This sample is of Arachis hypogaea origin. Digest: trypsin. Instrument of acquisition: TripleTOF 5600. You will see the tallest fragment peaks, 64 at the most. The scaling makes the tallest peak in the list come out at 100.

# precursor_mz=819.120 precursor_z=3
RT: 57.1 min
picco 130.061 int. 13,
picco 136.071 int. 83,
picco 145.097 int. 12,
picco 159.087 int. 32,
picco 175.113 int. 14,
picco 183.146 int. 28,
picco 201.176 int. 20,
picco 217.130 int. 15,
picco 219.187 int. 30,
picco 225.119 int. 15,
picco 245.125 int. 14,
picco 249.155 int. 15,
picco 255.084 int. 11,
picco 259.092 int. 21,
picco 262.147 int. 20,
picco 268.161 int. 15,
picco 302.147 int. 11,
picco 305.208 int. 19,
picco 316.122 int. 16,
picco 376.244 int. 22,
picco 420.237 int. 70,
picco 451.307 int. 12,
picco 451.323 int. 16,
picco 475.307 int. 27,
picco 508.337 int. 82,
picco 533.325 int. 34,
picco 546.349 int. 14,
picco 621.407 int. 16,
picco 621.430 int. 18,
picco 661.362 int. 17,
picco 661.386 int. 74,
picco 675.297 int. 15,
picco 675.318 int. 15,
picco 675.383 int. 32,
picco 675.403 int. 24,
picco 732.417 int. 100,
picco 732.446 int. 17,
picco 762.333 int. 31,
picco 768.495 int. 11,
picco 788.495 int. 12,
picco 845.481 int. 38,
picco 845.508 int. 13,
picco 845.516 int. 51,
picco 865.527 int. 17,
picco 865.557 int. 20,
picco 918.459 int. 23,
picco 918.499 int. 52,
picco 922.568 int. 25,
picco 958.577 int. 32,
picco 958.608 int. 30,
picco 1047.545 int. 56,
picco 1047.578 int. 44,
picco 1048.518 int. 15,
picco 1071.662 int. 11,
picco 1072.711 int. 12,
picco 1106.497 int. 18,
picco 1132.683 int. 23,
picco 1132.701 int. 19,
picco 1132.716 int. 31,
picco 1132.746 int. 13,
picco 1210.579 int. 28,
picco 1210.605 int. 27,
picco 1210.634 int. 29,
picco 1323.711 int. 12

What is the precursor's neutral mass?
Using (m/z − 1.00728) × 3, the mass is 2454.338 Da.

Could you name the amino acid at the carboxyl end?
Lysine (K).

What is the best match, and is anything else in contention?
(+304.21)-DIQAWEYIPLGPFLGK(+304.21) 0.99

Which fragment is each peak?
- y_4-NH3++, 376.244
- b_1, 420.237
- y_1, 451.323
- y_2, 508.337
- b_2, 533.325
- y_3, 621.430
- b_3, 661.386
- b_4, 732.417
- y_4, 768.495
- y_5, 865.557
- b_5, 918.499
- y_6, 922.568
- b_6, 1047.545
- y_8, 1132.701
- b_7, 1210.605
- b_8, 1323.711